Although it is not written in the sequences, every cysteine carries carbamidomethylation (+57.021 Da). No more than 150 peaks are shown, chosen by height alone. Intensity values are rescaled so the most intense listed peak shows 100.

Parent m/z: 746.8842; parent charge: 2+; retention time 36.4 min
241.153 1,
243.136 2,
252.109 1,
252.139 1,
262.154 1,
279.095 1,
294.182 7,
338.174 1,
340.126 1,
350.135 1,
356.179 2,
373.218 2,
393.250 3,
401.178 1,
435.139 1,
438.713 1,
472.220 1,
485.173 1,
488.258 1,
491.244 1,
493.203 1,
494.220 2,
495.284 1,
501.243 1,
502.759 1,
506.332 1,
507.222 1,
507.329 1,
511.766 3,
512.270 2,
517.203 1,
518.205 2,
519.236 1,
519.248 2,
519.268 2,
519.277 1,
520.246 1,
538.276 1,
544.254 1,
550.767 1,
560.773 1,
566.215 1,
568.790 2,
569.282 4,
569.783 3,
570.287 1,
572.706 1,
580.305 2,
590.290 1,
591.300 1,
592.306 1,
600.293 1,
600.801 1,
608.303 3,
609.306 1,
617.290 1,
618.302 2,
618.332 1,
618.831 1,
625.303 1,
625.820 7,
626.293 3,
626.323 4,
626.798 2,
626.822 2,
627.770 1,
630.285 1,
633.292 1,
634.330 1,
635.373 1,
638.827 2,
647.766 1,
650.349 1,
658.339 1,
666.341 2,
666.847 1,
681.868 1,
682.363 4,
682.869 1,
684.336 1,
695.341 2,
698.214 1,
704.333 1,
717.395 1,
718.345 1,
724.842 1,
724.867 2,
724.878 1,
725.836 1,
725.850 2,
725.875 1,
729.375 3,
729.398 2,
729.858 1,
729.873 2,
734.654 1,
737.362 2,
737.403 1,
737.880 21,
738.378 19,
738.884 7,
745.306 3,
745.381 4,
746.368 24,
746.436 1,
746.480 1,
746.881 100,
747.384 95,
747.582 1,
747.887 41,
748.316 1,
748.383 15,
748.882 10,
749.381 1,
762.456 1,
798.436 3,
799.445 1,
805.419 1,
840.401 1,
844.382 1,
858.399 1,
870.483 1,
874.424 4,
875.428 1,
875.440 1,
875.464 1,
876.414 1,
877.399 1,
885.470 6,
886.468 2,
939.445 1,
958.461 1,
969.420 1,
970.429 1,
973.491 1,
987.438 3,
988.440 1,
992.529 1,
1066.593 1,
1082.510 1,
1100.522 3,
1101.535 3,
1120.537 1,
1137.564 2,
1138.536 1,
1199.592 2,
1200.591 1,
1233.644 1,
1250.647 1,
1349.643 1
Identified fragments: 294.182 y2 | 393.250 y3 | 506.332 y4 | 635.373 y5 | 798.436 y6 | 885.470 y7 | 511.766 y8++ | 1137.564 y9 | 569.282 y9++ | 1250.647 y10 | 625.820 y10++ | 682.363 y11++ | 243.136 b2 | 608.303 b5 | 695.341 b6 | 858.399 b7 | 987.438 b8 | 494.220 b8++ | 1100.522 b9 | 550.767 b9++ | 1199.592 b10 | 600.293 b10++ | 502.759 y8-H2O++ | 1120.537 y9-NH3 | 560.773 y9-NH3++ | 590.290 b5-H2O | 840.401 b7-H2O | 969.420 b8-H2O | 1082.510 b9-H2O | 580.305 a5 | 737.880 prec-H2O++ | 746.881 prec++ | 340.126 int DHS | 517.203 int HSYE | 512.270 y8++ iso1 | 569.783 y9++ iso1 | 570.287 y9++ iso2 | 609.306 b5 iso1 | 626.323 y10++ iso1 | 626.822 y10++ iso2 | 682.869 y11++ iso1 | 738.378 prec-H2O++ iso1 | 738.884 prec-H2O++ iso2 | 747.384 prec++ iso1 | 747.887 prec++ iso2 | 748.383 prec++ iso3 | 799.445 y6 iso1 | 886.468 y7 iso1 | 970.429 b8-H2O iso1 | 988.440 b8 iso1 | 1101.535 b9 iso1 | 1200.591 b10 iso1
Candidate: ELIDHSYELVFK, probability 99%
Formula: C70H105N15O21
Error: -4.8 ppm
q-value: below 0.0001
Measured neutral mass: 1491.754 Da

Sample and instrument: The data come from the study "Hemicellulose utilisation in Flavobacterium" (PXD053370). Sample origin: Flavobacterium sp. F52. The sample: material: whole cells; medium: minimal A medium with glucose. Protease for the digest: trypsin. Spectra from Orbitrap Fusion.